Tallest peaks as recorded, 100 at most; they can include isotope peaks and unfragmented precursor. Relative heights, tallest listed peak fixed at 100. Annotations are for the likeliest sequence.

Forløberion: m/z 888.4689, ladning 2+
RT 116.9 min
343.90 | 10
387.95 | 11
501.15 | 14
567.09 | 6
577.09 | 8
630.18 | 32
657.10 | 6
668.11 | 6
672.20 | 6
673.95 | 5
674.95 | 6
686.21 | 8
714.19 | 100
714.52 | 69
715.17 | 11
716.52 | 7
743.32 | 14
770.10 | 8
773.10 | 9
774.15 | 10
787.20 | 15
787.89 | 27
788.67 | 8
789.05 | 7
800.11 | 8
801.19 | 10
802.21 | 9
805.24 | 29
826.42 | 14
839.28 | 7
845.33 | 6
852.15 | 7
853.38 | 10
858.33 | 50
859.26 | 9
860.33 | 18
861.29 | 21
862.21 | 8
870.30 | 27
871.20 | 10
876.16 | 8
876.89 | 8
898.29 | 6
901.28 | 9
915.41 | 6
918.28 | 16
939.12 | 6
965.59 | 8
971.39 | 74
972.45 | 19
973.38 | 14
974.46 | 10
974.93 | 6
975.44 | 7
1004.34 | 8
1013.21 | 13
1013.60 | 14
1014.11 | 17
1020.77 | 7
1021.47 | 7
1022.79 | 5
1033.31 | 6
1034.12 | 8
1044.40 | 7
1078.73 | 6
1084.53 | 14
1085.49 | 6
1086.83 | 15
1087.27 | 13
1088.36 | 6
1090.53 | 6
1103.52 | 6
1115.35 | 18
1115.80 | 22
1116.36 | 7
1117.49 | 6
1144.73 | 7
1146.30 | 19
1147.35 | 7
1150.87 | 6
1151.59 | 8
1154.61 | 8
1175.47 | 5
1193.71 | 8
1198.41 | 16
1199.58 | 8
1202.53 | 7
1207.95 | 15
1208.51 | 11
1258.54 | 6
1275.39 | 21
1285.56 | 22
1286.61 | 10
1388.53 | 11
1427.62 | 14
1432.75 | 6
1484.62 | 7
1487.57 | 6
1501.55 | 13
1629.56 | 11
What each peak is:
387.95  y3
501.15  y4
630.18  y5
743.32  y6
858.33  y7
971.39  y8
1084.53  y9
1198.41  y10
1285.56  y11
1432.75  y12
343.90  b3
805.24  b7
918.28  b8
1033.31  b9
1146.30  b10
1275.39  b11
1388.53  b12
1501.55  b13
1629.56  b14
674.95  b6-17
787.20  b7-18
901.28  b8-17
1258.54  b11-17
1484.62  b13-17
859.26  y7 iso1
972.45  y8 iso1
1085.49  y9 iso1
1147.35  b10 iso1
1199.58  y10 iso1
1286.61  y11 iso1
Peptide: DLDFSNILDIELLQK - 90%
Modifications: none
Molecular formula: C80H130N18O27
Theoretical neutral mass: 1774.9353 Da
Error: -6.8 ppm
Bond coverage: 12 of 14
From protein: Bifunctional uridylyltransferase/uridylyl-removing enzyme (glnD, A0A7Y2R362)
Residues: 27-41
Observed mass: 1774.923 Da
Order not fixed by the main ion series: D1-D3

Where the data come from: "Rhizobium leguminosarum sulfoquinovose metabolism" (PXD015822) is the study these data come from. Species of origin: Rhizobium cf. leguminosarum. The study examines how Rhizobium leguminosarum metabolises sulfoquinovose by comparing whole-cell proteomes of cultures grown with and without sulfoquinovose. Five biological replicates per growth condition were analysed by label-free quantification. Sample details: material: whole cell lysate; treatment: sulfoquinovose. Peptides were produced with trypsin as the protease. Recorded with CID fragmentation (instrument: LTQ Orbitrap Elite). Fragment tolerance: 0.5 m/z.